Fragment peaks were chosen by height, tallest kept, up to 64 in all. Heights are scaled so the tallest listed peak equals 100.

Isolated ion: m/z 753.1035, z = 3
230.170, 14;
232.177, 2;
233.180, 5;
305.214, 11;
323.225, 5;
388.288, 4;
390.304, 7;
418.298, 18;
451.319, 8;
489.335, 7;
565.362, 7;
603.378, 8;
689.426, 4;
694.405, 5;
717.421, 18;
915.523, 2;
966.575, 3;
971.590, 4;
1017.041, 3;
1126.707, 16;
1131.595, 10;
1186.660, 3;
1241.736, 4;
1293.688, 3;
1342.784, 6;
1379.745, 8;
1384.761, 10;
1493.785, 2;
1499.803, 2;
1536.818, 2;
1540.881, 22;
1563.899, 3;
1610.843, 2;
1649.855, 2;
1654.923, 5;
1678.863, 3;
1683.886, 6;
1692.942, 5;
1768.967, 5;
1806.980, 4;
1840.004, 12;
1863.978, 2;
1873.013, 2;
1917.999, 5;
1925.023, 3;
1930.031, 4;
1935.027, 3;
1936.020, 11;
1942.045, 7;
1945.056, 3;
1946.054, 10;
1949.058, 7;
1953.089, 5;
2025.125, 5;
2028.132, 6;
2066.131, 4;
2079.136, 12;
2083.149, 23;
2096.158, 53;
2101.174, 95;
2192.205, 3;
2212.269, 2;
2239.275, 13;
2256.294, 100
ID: [TMTpro]-IANNPTTDK[TMTpro]ENK[TMTpro], probability 0.99
Modified residues: a TMTpro tag on the N-terminus, a TMTpro tag on K9 and a TMTpro tag on K12
Calculated monoisotopic mass: 2256.2895 Da
Cleavages seen: 10 of 11
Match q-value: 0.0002
Stretches of unproven order: P5-T6
What each peak is: 305.214 -> tag ion | 390.304 -> a1 | 418.298 -> b1 | 451.319 -> y1 | 489.335 -> b2 | 565.362 -> y2 | 603.378 -> b3 | 689.426 -> a4 | 694.405 -> y3 | 717.421 -> b4 | 915.523 -> b6 | 1126.707 -> y4 | 1131.595 -> b8 | 1241.736 -> y5 | 1342.784 -> y6 | 1540.881 -> y8 | 1563.899 -> b9 | 1654.923 -> y9 | 1692.942 -> b10 | 1768.967 -> y10 | 1806.980 -> b11 | 1840.004 -> y11

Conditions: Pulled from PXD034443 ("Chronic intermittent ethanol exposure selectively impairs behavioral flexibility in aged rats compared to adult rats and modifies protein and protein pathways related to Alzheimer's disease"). Organism: Rattus norvegicus. The sample: material: hippocampus; time: young adult (8 weeks old at start); tmt mix: ethanol gavage and water gavage rats; fraction: 7. Peptides were produced with trypsin as the protease. Mass spectrometer used: Q Exactive HF.